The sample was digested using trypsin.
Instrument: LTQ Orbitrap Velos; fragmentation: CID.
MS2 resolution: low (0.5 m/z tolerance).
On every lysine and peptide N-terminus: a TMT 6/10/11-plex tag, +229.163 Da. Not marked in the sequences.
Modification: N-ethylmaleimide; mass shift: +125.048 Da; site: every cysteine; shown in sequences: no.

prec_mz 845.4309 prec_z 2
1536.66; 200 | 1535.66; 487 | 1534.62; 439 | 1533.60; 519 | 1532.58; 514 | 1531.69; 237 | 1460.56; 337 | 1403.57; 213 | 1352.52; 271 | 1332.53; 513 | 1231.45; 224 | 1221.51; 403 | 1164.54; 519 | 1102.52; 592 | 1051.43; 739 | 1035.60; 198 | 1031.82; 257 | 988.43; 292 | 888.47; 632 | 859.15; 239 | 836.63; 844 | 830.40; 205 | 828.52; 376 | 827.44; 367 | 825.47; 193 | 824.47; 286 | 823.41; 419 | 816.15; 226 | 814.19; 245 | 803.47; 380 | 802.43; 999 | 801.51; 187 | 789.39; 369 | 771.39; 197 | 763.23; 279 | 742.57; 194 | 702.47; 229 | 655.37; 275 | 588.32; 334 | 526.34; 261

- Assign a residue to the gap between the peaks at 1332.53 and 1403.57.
  Measured gap 71.04 versus residue mass 71.04: a match to alanine (A).

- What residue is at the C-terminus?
  Arginine, R.

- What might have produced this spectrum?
  #1 GATENSVYLGMYR	confident

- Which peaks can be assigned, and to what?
  526.34  y4
588.32  b4
702.47  b5 or y12²⁺
771.39  b6-H2O
789.39  b6
802.43  y6
803.47  y6 iso1
836.63  precursor-H2O²⁺
888.47  b7
988.43  y8
1051.43  b8
1102.52  y9
1164.54  b9
1221.51  b10
1231.45  y10
1332.53  y11
1352.52  b11
1403.57  y12